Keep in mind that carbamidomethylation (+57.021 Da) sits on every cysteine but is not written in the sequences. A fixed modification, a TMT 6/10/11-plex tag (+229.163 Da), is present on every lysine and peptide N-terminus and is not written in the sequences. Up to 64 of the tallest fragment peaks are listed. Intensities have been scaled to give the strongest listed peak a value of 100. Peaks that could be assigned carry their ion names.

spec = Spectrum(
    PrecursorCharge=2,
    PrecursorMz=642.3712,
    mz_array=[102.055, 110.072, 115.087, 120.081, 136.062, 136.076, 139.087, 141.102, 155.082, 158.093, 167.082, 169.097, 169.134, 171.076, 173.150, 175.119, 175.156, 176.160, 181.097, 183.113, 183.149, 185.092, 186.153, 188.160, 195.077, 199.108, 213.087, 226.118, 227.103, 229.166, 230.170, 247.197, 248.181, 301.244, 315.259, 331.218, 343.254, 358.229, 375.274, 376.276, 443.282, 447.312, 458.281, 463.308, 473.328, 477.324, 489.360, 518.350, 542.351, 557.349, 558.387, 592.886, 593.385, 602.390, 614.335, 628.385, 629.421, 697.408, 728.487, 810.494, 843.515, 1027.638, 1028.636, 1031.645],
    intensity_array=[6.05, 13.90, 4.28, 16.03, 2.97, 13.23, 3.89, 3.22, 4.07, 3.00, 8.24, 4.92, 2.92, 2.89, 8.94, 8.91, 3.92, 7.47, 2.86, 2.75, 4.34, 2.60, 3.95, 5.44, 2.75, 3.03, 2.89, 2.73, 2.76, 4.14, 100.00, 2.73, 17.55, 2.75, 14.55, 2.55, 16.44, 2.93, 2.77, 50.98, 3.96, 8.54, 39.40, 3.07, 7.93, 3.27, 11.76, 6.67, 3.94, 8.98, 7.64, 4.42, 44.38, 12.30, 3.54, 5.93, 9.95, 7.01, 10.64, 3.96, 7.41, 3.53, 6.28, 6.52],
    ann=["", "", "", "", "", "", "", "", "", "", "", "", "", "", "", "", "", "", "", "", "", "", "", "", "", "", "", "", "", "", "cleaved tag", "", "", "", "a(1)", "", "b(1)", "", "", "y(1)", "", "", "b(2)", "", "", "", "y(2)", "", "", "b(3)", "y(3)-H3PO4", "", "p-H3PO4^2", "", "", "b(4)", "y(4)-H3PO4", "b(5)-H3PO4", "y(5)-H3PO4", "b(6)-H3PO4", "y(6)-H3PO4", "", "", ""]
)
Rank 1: IDVAS(+79.97)IK
Certainty: secure, 99%
Mods: phosphorylation on S5; Elemental formula: C49[13C]8H101N10[15N]2O18P; Precursor error: -1.9 ppm; From protein: KRR1 small subunit processome component homolog (KRR1, Q13601); Location: 341-347; Species: Homo sapiens

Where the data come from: The specimen is from Homo sapiens. Data were collected on Q Exactive.